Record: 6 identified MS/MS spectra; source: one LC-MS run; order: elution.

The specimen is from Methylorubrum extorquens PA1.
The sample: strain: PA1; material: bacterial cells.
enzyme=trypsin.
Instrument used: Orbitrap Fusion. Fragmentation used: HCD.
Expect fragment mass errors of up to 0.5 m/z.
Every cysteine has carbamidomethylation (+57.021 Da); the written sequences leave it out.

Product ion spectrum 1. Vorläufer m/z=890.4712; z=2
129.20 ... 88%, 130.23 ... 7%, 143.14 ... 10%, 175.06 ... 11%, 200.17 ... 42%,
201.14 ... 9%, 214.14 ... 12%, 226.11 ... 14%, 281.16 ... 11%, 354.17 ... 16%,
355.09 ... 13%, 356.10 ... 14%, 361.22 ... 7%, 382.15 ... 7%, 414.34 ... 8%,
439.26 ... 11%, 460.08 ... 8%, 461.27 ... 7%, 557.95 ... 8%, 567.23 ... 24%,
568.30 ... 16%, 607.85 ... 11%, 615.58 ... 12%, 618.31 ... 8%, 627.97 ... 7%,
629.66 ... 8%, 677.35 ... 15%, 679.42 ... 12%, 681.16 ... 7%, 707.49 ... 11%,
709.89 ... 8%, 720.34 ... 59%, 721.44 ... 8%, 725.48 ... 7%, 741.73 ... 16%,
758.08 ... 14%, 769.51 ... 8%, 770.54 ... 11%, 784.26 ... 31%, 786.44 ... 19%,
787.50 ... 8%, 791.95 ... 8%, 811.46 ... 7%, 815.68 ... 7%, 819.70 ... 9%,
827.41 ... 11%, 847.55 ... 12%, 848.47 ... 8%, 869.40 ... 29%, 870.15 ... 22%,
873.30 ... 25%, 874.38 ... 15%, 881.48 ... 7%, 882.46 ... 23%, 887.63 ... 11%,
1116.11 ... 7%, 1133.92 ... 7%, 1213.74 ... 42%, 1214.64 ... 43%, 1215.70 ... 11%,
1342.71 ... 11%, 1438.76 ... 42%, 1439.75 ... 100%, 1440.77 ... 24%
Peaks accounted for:
y1 +R	175.06
y4 +PST	460.08
y6 +AS	618.31
y8 +PA	786.44
y9 +T	887.63
y13	1213.74
y16 +PGA	1438.76
y16++	720.34
y17++ +K	784.26
y18++ +A	819.70
b2 +AA	143.14
b3 +A	214.14
b5 +KP	439.26
b7 +GA	567.23
y8-NH3	769.51
y9-H2O	869.40
a9	707.49
prec-H2O++	881.48
y8 isotope	787.50
Peptide candidates:
* AAAKPGAPASATPAASPSTR: 0.99
Calculated monoisotopic mass: 1778.9275 Da; Bond coverage: 10 of 19; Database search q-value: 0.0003; Neutral mass: 1778.928 Da

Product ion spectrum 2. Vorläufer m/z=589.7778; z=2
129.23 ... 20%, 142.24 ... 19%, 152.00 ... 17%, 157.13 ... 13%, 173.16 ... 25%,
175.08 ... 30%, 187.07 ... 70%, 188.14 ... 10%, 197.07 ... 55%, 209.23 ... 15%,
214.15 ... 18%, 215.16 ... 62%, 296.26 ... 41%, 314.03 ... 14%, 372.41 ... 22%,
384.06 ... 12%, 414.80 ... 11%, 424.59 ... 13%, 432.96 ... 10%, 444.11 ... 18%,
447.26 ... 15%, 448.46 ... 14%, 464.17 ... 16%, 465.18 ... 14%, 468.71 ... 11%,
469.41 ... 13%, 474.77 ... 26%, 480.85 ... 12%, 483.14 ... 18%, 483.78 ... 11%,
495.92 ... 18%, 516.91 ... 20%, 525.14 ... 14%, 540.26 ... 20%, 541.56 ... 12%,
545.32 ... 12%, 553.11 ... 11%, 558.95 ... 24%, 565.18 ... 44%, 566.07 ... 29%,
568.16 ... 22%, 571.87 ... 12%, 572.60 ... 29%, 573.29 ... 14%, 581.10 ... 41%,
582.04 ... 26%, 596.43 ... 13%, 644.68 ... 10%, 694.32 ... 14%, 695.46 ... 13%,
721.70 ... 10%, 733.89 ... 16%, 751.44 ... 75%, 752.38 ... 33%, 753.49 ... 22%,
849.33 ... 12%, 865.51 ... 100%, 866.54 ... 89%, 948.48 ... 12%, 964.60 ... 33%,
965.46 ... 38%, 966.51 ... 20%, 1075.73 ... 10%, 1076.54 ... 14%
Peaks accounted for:
y1 +R	175.08
y3 +CE	464.17
y4 +T	565.18
y5 +E	694.32
y6 +G	751.44
y7 +N	865.51
y8 +V	964.60
b2 +LT	215.16
y1-H2O	157.13
y3-NH3	447.26
b2-H2O	197.07
b3-H2O	296.26
b6-H2O	596.43
a2	187.07
prec-H2O++	581.10
y6 isotope	752.38
Peptide candidates:
* LTVNGETCER: 0.99
Calculated monoisotopic mass: 1177.5397 Da; Bond coverage: 7 of 9; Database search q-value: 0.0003; Neutral mass: 1177.541 Da

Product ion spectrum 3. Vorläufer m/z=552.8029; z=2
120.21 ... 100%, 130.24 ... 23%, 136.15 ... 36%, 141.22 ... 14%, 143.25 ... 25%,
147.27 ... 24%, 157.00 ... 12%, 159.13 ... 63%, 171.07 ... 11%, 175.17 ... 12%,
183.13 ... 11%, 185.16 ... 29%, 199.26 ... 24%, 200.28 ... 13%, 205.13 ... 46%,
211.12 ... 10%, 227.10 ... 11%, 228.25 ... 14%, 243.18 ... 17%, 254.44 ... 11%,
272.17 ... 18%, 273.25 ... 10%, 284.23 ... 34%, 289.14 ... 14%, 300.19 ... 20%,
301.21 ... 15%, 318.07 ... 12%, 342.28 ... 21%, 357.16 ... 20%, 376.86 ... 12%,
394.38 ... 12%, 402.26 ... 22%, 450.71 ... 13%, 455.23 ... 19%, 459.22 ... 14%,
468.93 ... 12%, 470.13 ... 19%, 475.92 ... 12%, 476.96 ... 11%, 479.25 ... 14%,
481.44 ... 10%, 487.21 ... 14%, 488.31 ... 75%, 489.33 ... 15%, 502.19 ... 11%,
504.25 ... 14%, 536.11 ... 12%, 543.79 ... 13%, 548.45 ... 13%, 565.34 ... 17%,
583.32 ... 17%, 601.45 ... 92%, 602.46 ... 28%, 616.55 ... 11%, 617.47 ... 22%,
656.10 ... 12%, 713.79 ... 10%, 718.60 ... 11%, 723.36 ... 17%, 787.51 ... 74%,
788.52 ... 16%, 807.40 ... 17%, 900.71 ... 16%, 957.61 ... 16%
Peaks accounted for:
y1 +K	147.27
y2 +H	284.23
y4 +GF	488.31
y5 +L	601.45
y6 +W	787.51
y6++	394.38
y7 +L	900.71
y8 +G	957.61
b2 +FG	205.13
b4 +LW	504.25
b5 +L	617.47
b3-H2O	300.19
prec-H2O++	543.79
immonium W	159.13
y4 isotope	489.33
y5 isotope	602.46
y6 isotope	788.52
Peptide candidates:
* FGLWLGFHK: 0.99
Calculated monoisotopic mass: 1103.5916 Da; Bond coverage: 7 of 8; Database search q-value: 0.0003; Neutral mass: 1103.591 Da

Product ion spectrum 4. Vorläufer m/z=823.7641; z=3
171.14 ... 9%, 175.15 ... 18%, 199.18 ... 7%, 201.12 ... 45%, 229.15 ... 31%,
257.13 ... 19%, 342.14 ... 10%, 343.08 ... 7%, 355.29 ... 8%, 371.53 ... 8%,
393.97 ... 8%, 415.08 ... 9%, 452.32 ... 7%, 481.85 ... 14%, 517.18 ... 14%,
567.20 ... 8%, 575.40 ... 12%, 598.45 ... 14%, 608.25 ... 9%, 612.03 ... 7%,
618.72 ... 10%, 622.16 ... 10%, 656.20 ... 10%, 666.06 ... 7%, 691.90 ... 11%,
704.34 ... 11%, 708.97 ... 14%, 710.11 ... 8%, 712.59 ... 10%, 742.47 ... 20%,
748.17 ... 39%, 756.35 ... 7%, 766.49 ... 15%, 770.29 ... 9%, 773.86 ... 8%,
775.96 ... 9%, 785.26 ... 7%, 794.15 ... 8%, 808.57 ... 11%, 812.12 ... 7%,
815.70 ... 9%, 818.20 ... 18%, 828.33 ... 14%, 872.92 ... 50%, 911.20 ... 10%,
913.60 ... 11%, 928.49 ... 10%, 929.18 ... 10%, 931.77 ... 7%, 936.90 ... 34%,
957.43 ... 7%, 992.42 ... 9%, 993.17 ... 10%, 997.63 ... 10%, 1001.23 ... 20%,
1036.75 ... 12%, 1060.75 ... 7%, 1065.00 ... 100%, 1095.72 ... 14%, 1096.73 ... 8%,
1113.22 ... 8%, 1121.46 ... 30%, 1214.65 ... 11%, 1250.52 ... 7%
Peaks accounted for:
y1 +R	175.15
y10	1214.65
y12++ +SD	708.97
y13++ +D	766.49
y15++ +VL	872.92
y16++ +Q	936.90
y19++ +GAQ	1065.00
y20++ +L	1121.46
y20+++	748.17
b2 +DL	229.15
b3 +L	342.14
b6 +GAQ	598.45
b14++	770.29
y6-H2O	742.47
y9-NH3	1060.75
b5-H2O	452.32
a2	201.12
Peptide candidates:
* DLLGAQQVLDSDHFGLDKVKDR: 0.90
Calculated monoisotopic mass: 2468.2660 Da; Bond coverage: 9 of 21; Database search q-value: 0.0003; Neutral mass: 2468.270 Da

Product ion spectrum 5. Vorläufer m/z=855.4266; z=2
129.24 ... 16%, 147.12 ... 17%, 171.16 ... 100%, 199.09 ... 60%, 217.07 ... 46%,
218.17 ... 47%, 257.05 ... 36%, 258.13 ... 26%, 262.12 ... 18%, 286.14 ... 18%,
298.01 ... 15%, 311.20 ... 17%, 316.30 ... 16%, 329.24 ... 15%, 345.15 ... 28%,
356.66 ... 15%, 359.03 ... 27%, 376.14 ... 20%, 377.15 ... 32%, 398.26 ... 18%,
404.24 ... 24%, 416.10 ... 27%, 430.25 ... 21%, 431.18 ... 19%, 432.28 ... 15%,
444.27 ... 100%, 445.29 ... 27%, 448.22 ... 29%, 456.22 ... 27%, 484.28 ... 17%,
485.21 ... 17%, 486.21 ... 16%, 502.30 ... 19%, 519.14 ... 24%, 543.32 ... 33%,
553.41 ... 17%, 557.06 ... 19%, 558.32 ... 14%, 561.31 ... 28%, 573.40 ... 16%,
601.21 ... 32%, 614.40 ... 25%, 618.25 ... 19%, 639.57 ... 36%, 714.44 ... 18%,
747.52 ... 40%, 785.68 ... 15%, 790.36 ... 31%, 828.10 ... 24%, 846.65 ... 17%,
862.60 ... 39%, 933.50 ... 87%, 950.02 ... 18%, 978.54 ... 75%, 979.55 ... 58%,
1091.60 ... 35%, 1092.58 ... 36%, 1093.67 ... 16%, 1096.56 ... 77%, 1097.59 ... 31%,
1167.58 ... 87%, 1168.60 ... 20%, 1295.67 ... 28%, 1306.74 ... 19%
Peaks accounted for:
y1 +K	147.12
y2 +A	218.17
y4 +TE	448.22
y5 +L	561.31
y6 +W	747.52
y7 +D	862.60
y8 +A	933.50
y9 +Y	1096.56
y10 +A	1167.58
y11 +Q	1295.67
b2 +VV	199.09
b3 +S	286.14
b5 +EQ	543.32
b6 +A	614.40
y3-H2O	329.24
y4-H2O	430.25
b4-NH3	398.26
a2	171.16
prec-H2O++	846.65
y9 isotope	1097.59
y10 isotope	1168.60
Peptide candidates:
* VVSEQAYADWLTEAK: 0.99
Calculated monoisotopic mass: 1708.8308 Da; Bond coverage: 12 of 14; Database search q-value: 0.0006; Protein match: Cytochrome c oxidase subunit 2 (Mchl_3587, B7KVJ9); Neutral mass: 1708.839 Da

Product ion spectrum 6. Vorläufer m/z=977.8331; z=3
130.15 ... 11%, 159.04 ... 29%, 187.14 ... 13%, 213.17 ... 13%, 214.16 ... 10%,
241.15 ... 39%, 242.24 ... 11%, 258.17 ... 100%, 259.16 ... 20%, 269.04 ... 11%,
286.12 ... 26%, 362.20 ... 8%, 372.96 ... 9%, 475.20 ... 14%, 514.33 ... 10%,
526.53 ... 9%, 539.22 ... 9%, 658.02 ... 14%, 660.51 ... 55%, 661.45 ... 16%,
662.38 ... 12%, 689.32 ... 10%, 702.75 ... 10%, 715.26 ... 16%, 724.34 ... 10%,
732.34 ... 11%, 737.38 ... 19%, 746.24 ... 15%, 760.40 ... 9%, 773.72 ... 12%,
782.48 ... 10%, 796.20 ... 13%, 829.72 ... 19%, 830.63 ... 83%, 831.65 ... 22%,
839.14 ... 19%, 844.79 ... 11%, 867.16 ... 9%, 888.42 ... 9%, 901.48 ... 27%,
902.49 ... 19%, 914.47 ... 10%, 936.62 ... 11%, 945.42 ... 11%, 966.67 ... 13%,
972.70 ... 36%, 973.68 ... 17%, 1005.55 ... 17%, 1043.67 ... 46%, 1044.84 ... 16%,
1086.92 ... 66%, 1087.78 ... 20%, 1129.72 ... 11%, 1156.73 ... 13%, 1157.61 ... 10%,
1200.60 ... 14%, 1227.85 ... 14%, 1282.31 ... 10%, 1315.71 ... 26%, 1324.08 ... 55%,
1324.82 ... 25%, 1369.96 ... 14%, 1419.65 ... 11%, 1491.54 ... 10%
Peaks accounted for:
y6	660.51
y7 +I	773.72
y8 +G	830.63
y9 +A	901.48
y10 +A	972.70
y11 +A	1043.67
y12 +I	1156.73
y13 +A	1227.85
y15 +AA	1369.96
y22++	1086.92
y24++ +NI	1200.60
y26++ +SC	1324.08
b2 +WV	286.12
b6	760.40
b12	1491.54
b16++	888.42
b17++ +I	945.42
y1-NH3	130.15
a2	258.17
y6 isotope	661.45
y8 isotope	831.65
y9 isotope	902.49
y10 isotope	973.68
y11 isotope	1044.84
y12 isotope	1157.61
Peptide candidates:
* WVSCNIYSTQDHAAAAIAAAGIPVFAVK: 0.99
Calculated monoisotopic mass: 2930.4749 Da; Bond coverage: 13 of 27; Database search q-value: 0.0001; Protein match: Adenosylhomocysteinase (ahcY, A9VYP7); Neutral mass: 2930.477 Da